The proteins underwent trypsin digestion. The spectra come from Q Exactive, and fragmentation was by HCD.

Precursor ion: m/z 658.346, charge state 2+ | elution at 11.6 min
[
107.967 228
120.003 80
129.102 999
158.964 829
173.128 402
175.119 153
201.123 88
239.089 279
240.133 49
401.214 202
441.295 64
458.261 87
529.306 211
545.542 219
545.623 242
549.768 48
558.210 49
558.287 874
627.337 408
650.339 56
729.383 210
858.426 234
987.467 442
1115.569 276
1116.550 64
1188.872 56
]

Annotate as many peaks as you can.
a2 at 173.13; y1 at 175.12; b2 at 201.12; y3 at 401.21; b4 at 458.26; y4 at 529.31; y9-NH3^2 at 549.77; y9^2 at 558.29; y6 at 729.38; y7 at 858.43; y8 at 987.47; y9 at 1115.57

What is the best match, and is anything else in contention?
TVKEEAEKPER - near certain, 99%

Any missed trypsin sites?
Yes; the enzyme missed 1, after K3.

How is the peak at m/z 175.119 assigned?
m/z 175.119 is labelled y1, which refers to the last residue (R), charge 1+.